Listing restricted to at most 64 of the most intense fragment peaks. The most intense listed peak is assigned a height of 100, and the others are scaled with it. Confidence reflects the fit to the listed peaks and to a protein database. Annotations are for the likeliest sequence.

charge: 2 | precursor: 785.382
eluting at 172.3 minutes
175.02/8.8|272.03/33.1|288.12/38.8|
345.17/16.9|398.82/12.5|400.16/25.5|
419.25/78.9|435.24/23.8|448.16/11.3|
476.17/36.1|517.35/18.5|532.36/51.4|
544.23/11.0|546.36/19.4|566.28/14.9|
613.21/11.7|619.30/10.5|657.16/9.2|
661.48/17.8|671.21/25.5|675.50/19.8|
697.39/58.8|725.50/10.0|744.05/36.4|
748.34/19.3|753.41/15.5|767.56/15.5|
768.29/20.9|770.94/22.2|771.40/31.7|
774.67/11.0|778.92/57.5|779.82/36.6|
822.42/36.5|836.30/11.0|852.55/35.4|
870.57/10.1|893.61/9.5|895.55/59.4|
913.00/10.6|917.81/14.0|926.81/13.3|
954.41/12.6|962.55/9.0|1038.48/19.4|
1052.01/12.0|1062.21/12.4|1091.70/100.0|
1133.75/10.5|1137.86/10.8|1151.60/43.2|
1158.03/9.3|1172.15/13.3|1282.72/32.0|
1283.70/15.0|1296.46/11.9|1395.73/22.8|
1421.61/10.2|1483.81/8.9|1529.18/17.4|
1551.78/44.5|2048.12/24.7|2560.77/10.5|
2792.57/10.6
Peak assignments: 175.02 (y1); 288.12 (y2); 419.25 (y3); 448.16 (y7^2); 532.36 (y4); 546.36 (b5); 661.48 (y5); 675.50 (b6); 748.34 (y6); 822.42 (b7); 895.55 (y7); 1038.48 (b9); 1151.60 (b10); 1282.72 (b11); 1283.70 (b11 isotope); 1395.73 (b12)
Shortlist:
* VADFLEFSELMIR - almost certain, 99%
Modified residues: none
Chemical formula: C72H112N16O21S
Theoretical neutral mass: 1568.7909 Da
Protein's organism: Desulfonema magnum
Measured neutral mass: 1568.749 Da

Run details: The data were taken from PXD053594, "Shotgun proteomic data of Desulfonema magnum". Species: Desulfonema magnum str. Montpellier. Sample conditions: material: cells; medium: propionate; extract: whole-cell lysate, in-solution tryptic digest (shotgun). Cleavage enzyme: trypsin. The mass spectrometer was Bruker Daltonics amaZon series. The fragment scans are low resolution (about ±0.5 m/z).